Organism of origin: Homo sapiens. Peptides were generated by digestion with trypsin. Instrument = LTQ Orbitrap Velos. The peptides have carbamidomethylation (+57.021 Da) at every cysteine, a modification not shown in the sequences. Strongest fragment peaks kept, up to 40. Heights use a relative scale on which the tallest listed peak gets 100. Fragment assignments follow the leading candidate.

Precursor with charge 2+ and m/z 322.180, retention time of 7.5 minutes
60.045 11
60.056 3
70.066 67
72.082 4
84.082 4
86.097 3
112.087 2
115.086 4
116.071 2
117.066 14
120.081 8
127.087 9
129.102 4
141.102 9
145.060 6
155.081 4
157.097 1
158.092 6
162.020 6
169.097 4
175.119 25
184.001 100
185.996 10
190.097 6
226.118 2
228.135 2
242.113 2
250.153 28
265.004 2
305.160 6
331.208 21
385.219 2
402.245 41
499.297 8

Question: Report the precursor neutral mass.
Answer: The m/z less the proton mass (1.00728), all multiplied by 2, is 642.345 Da.

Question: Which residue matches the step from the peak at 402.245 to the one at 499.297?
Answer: The gap comes to 97.052. The residue that fits is proline (P), residue mass 97.053.

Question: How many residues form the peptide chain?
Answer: 7 residues.

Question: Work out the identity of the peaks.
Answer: [(60.045, "a1"), (70.066, "Imm-P"), (72.082, "Imm-V"), (112.087, "Imm-R-NH3"), (117.066, "a2"), (127.087, "internal GP-CO"), (129.102, "internal VG-CO"), (141.102, "internal PA-CO"), (145.060, "b2"), (155.081, "internal GP"), (157.097, "internal VG"), (158.092, "y1-NH3"), (169.097, "internal PA"), (175.119, "y1"), (226.118, "internal GPA"), (228.135, "internal AVG"), (242.113, "b3"), (250.153, "y5++"), (331.208, "y3"), (385.219, "y4-NH3"), (402.245, "y4"), (499.297, "y5")]

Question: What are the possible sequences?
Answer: SGPAVGR
Certainty: probable
Competing matches: none

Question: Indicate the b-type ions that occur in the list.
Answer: b2 and b3.

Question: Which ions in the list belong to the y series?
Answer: y1, y3, y4 and y5.

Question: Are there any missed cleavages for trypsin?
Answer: Missed cleavages: none.